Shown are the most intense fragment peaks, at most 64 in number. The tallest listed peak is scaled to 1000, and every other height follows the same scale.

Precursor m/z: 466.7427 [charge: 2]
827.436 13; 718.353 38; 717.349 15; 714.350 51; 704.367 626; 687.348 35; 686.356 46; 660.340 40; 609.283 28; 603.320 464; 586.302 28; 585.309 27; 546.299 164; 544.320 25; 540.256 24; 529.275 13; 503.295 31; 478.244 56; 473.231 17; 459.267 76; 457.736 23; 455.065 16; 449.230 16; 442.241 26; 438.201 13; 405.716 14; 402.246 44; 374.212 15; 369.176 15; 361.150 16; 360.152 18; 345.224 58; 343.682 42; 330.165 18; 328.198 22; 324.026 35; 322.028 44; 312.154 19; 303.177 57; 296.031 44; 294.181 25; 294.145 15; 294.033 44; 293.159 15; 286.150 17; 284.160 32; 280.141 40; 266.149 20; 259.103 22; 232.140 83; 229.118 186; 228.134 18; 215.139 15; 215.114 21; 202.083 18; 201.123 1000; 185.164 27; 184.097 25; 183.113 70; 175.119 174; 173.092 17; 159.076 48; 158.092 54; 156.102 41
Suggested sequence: DLTGSNLGR (99%)
Explained intensity: 75%
Bond coverage: 7 of 8
Source protein: Magnesium transporter MgtE (mgtE, Q5LP93)
Residues: 360-368
Neutral mass: 931.471 Da
Ions assigned: 201.12 = a2; 704.37 = y7; 603.32 = y6; 229.12 = b2; 175.12 = y1; 546.30 = y5; 232.14 = y2; 459.27 = y4; 345.22 = y3; 158.09 = y1-NH3; 159.08 = int(TG); 686.36 = y7-H2O; 343.68 = y7-H2O^2; 585.31 = y6-H2O; 442.24 = y4-NH3; 457.74 = prec-H2O^2; 259.10 = int(GSN); 328.20 = y3-NH3; 215.11 = y2-NH3; 312.15 = b3-H2O; 330.17 = b3; 202.08 = int(SN); 360.15 = int(TGSN); 228.13 = int(NL); 293.16 = y6-H2O^2; 215.14 = int(LT); 369.18 = b4-H2O; 529.28 = y5-NH3

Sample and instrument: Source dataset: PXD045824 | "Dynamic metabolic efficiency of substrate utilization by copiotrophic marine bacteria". Organisms in this study: Alteromonas macleodii and Ruegeria pomeroyi DSS-3. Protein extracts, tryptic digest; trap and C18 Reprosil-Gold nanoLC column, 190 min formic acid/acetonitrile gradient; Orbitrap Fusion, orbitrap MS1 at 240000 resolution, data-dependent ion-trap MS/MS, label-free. Conditions of this sample: strain: DSS-3; material: cells; medium: acetate. The peptides result from digestion with trypsin. The instrument in this experiment was Orbitrap Fusion.